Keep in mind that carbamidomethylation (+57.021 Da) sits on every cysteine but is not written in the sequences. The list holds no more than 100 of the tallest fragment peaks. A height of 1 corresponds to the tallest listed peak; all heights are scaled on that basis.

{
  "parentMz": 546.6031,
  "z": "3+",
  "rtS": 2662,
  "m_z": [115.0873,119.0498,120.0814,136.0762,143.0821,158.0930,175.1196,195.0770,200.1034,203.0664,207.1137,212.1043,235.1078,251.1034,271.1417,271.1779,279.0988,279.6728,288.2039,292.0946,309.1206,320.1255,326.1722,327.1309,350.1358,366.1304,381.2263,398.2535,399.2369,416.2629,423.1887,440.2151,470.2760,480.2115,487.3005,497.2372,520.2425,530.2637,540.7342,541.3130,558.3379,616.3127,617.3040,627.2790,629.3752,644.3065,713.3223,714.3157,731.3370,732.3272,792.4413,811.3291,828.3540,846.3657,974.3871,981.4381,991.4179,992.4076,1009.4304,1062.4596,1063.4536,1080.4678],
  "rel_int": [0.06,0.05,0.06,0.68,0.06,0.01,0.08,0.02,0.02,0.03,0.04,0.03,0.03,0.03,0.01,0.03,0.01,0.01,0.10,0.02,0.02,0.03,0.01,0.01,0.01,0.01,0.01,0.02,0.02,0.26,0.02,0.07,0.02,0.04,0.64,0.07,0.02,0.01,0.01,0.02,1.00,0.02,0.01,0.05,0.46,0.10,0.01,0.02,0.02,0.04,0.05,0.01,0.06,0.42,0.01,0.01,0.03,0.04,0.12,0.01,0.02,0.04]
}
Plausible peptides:
#1 NPDLGFSDYAAAQLR	secure, 99%
Calculated mass: 1636.7845 Da | Precursor mass error: +1.8 ppm | Explained intensity: 96% | Bonds covered: 13 of 14 | Organism: Homo sapiens | Observed mass: 1636.787 Da | Stretches of unproven order: N1-P2
Peaks accounted for:
| m/z | ion |
|---|---|
| 115.0873 | internal-AA-CO |
| 120.0814 | immonium F |
| 136.0762 | immonium Y |
| 143.0821 | internal-AA |
| 158.0930 | y1-NH3 |
| 175.1196 | y1 |
| 195.0770 | b2-NH3 |
| 200.1034 | internal-AQ |
| 203.0664 | internal-SD |
| 207.1137 | internal-FS-CO |
| 212.1043 | b2 |
| 235.1078 | internal-FS |
| 251.1034 | internal-DY-CO |
| 271.1417 | internal-AAQ |
| 271.1779 | y2-NH3 |
| 279.0988 | internal-DY |
| 279.6728 | y5++ |
| 288.2039 | y2 |
| 309.1206 | b3-H2O |
| 326.1722 | internal-PDL |
| 327.1309 | b3 |
| 350.1358 | internal-FSD |
| 366.1304 | internal-SDY |
| 398.2535 | y3-H2O |
| 399.2369 | y3-NH3 |
| 416.2629 | y3 |
| 423.1887 | b4-NH3 |
| 440.2151 | b4 |
| 470.2760 | y4-NH3 |
| 480.2115 | b5-NH3 |
| 487.3005 | y4 |
| 497.2372 | b5 |
| 530.2637 | internal-PDLGF |
| 541.3130 | y5-NH3 |
| 558.3379 | y5 |
| 616.3127 | a6 |
| 627.2790 | b6-NH3 |
| 629.3752 | y6 |
| 644.3065 | b6 |
| 713.3223 | b7-H2O |
| 714.3157 | b7-NH3 |
| 731.3370 | b7 |
| 792.4413 | y7 |
| 828.3540 | b8-H2O |
| 846.3657 | b8 |
| 981.4381 | a9 |
| 991.4179 | b9-H2O |
| 992.4076 | b9-NH3 |
| 1009.4304 | b9 |
| 1062.4596 | b10-H2O |
| 1080.4678 | b10 |

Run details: This sample is of Homo sapiens origin. Digestion: trypsin. Peptides were fragmented with HCD.